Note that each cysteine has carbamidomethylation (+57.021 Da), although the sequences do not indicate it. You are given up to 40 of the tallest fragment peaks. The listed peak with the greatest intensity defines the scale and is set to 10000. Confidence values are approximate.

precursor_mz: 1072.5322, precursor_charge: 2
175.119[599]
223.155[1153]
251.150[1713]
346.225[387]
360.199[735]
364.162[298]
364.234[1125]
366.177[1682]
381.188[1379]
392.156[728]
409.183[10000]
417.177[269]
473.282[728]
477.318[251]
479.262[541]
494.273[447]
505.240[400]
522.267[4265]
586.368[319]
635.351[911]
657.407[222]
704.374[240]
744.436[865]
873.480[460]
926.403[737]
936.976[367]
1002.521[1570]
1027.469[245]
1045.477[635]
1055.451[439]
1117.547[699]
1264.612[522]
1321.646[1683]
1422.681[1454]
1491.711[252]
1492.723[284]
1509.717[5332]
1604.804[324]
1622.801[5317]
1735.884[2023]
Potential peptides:
#1 (+43.01)-DLHIISTGFDEESAILGAGR	very high
PTMs: carbamylation on the N-terminus | Molecular formula: C92H146N26O33 | Calculated mass: 2143.0546 Da | Intensity explained: 88% | Bonds covered: 16 of 19 | Taxon: Homo sapiens
Ions assigned:
175.119 y1
360.199 y4
473.282 y5
586.368 y6
657.407 y7
744.436 y8
873.480 y9
1002.521 y10
1117.547 y11
1264.612 y12
1321.646 y13
1422.681 y14
1509.717 y15
1622.801 y16
1735.884 y17
936.976 y18++
409.183 b3
522.267 b4
635.351 b5
1491.711 y15-H2O
1604.804 y16-H2O
704.374 b6-H2O
381.188 a3
494.273 a4
223.155 int. LH-CO
251.150 int. LH
364.234 int. LHI
477.318 int. LHII
1492.723 y15-H2O isotope

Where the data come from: Sample species: Homo sapiens. Sample conditions: clinical group: histologically normal; time: adult; material: CD4+ T cells; extract: basic reversed-phase peptide fractionation; method: basic reversed-phase fractionation, LTQ Orbitrap Elite; fraction: 10. Enzyme: trypsin. Fragmentation | HCD.